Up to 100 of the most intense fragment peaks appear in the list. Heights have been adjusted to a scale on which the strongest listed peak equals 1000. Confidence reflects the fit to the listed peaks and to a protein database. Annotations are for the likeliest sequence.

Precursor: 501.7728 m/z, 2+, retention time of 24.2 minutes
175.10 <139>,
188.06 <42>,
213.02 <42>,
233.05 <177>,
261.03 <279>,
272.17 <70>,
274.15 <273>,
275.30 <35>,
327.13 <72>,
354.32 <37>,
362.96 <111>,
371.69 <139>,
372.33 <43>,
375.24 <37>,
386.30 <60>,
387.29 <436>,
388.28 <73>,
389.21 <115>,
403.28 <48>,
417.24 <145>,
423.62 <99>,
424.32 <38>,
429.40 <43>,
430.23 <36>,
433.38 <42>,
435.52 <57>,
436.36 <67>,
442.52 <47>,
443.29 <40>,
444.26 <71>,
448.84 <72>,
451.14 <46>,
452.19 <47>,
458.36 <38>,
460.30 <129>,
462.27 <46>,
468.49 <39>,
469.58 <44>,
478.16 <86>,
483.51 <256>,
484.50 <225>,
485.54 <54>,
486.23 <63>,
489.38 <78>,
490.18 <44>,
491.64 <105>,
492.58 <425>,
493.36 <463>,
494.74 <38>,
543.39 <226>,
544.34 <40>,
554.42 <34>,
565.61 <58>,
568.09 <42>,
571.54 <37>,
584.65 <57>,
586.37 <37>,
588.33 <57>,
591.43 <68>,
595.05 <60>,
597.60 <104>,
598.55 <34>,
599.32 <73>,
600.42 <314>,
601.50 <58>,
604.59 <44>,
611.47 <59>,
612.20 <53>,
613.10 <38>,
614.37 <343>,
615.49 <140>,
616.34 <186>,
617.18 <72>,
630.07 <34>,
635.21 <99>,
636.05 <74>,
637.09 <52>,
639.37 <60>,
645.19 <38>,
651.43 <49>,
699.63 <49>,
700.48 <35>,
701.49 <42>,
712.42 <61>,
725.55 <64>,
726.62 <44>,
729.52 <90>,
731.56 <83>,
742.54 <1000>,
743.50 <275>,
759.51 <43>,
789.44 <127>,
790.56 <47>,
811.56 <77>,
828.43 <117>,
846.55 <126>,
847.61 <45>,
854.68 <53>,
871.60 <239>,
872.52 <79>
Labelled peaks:
175.10 y1
233.05 a2
261.03 b2
274.15 y2
371.69 y6++
387.29 y3
388.28 y3 isotope
389.21 b3
486.23 b4-NH3
492.58 p-H2O++
599.32 b5-NH3
614.37 y5
615.49 y5 isotope
616.34 b5
617.18 b5 isotope
712.42 b6-NH3
742.54 y6
743.50 y6 isotope
828.43 b7
871.60 y7
872.52 y7 isotope
Proposed peptide: MEQNLIVR
Confidence in the match: 99%
Other possibilities: none in contention
Formula: C42H75N13O13S; Cleavages seen: 6 of 7; Precursor neutral mass: 1001.531 Da; Order taken from the database: N4-L5

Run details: Sample: Bacillus subtilis subsp. subtilis str. 168. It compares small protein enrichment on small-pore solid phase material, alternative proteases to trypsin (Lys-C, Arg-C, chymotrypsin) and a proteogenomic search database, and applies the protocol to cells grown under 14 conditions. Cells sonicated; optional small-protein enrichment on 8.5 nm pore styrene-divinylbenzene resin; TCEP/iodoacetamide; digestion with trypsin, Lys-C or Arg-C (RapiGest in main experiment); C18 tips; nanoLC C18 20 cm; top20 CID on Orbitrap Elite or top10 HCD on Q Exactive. Sample details: strain: 168 trp+; material: cells (intracellular proteins); extract: Arg-C digest; method: LTQ Orbitrap Elite, CID. The enzyme used for digestion was trypsin. Fragment ions were generated by CID. The fragment scans are low resolution (about ±0.5 m/z).